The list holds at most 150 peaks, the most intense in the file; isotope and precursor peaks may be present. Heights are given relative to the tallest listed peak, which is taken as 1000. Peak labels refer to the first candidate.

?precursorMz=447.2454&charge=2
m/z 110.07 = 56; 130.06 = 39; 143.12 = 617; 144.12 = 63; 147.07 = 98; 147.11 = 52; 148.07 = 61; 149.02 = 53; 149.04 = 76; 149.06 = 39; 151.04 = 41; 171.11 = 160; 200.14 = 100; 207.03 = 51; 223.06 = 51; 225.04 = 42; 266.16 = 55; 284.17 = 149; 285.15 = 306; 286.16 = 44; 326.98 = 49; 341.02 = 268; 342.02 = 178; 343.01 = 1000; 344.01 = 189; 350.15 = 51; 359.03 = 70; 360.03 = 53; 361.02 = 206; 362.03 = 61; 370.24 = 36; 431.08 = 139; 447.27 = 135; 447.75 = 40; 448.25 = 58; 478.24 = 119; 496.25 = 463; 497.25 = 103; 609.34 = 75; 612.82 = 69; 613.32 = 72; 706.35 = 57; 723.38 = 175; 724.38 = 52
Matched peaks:
- y1, 147.11
- y2, 284.17
- y4, 496.25
- y5, 609.34
- y6, 723.38
- b2, 171.11
- b3, 285.15
- y2-H2O, 266.16
- y4-H2O, 478.24
- y6-NH3, 706.35
- a2, 143.12
- int PDH, 350.15
- immonium H, 110.07
- a2 M+1, 144.12
- b3 M+1, 286.16
- y4 M+1, 497.25
- y6 M+1, 724.38
Suggested sequence: GINIPDHK
ID confidence: 0.99
Bonds covered: 5 of 7 | From protein: Small ribosomal subunit protein uS13 (rpsM, P0A7T1) | Protein's organism: Escherichia coli | Termini: one end was not made by the enzyme

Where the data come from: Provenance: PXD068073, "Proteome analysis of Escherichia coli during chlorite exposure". Sample source (organism): Escherichia coli. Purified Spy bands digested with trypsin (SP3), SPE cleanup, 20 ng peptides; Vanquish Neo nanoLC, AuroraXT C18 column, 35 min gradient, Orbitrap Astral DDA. Digestion protease: trypsin. Recorded on Orbitrap Astral.